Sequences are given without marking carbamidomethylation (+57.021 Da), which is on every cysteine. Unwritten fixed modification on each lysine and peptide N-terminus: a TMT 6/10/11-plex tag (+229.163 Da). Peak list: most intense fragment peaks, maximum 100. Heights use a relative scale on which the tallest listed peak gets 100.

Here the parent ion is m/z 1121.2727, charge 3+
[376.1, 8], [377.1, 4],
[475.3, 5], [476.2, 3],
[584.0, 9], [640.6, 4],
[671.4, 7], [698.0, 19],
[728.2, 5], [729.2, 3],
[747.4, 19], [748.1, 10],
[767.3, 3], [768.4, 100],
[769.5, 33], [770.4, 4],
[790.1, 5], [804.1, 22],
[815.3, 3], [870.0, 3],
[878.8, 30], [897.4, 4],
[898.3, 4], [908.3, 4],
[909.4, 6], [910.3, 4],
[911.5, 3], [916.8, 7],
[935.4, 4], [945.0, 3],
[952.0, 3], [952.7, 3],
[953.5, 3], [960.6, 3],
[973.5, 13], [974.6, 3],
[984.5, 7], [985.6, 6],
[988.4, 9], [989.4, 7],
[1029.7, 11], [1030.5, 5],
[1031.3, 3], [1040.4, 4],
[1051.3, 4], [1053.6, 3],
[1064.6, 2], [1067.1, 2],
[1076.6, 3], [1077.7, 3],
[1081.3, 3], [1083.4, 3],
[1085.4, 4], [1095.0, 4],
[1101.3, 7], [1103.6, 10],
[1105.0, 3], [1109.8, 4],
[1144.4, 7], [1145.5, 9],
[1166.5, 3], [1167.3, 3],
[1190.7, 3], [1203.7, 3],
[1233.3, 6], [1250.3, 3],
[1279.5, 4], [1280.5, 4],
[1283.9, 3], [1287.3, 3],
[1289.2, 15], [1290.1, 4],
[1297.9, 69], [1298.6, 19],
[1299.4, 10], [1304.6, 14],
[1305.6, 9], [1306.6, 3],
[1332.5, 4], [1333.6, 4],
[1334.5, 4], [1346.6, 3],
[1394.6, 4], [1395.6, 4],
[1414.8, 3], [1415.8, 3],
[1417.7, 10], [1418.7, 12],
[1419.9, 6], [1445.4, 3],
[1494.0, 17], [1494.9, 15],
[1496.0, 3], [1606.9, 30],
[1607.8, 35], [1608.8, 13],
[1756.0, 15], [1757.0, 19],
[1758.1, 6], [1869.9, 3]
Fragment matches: 376.1 y1 +K, 475.3 y2 +V, 671.4 y4 +PV, 768.4 y5 +P, 1304.6 y9, 1417.7 y10 +I, 1756.0 y13 +PQI, 878.8 y13(2+), 1166.5 b9, 584.0 b9(2+), 698.0 b11(2+) +ID, 747.4 b12(2+) +V, 1606.9 b13 +L, 804.1 b13(2+), 973.5 b16(2+) +PQI, 1029.7 b17(2+) +I, 1109.8 b18(2+) +C, 1233.3 b20(2+) +CS, 1297.9 b21(2+) +E, 1494.0 b25(2+), 769.5 y5 iso1, 1305.6 y9 iso1, 1607.8 b13 iso1, 1757.0 y13 iso1
Potential peptides: {"VNGEVSHVDIDVLPQIICCSEPPVVK": "very strong, 99%"}
Mods: only the fixed ones; Chemical formula: C142[13C]8H247N35[15N]2O45S2; Mass error: +4.0 ppm; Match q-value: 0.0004; Protein: Band 4.1-like protein 2 (EPB41L2, O43491); Position in protein: 849-874; Observed mass: 3360.796 Da

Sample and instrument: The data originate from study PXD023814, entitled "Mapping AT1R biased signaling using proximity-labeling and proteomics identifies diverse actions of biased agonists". Origin (species): Homo sapiens. Recorded for this sample: material: cells (streptavidin-enriched proximity-labeled proteins); genotype: doxycycline-inducible AT1R-APEX overexpression; extract: biotin-streptavidin enrichment; method: TMT multiplexed labeling, Orbitrap. The proteins were cleaved with trypsin. Fragmentation technique: CID. The fragment scans are low resolution (about ±0.5 m/z).